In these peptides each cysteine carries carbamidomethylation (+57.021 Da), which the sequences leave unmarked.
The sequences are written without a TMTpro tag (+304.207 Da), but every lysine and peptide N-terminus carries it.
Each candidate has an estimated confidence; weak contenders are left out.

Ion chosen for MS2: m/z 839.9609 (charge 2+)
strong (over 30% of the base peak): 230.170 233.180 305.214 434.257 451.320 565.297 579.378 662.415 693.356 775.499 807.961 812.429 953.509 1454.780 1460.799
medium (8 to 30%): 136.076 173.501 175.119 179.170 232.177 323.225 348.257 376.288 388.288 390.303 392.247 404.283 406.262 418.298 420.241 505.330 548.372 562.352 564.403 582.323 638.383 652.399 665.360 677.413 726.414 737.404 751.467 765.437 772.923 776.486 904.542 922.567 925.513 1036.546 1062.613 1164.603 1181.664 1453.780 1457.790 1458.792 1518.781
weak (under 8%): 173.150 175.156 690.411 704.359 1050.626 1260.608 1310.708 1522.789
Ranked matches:
1. EMQFLM(ox)QK (secure)
PTMs: oxidation on M6 | Formula: C62[13C]14H125N13[15N]4O20S2 | Explained intensity: 54% | Cleavages seen: 6 of 7 | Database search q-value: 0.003 | Observed mass: 1677.907 Da | Stretches of unproven order: F4-L5
Labelled peaks:
451.320,y1
434.257,b1
807.961,p-CH4SO++
693.356,b3
305.214,tag ion
662.415,y3-CH4SO
953.509,b5
565.297,b2
579.378,y2
775.499,y4-CH4SO
922.567,y5-CH4SO
925.513,a5
406.262,a1
1036.546,b6-CH4SO
665.360,a3
562.352,y2-NH3
1181.664,y7-CH4SO
1164.603,b7-CH4SO
726.414,y3
1050.626,y6-CH4SO

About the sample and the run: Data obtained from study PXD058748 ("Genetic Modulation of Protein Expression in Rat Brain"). The biological source of the sample is Rattus norvegicus. Recorded for this sample: material: whole brain. The proteins underwent trypsin digestion. Spectra from Orbitrap Fusion, fragmentation method HCD.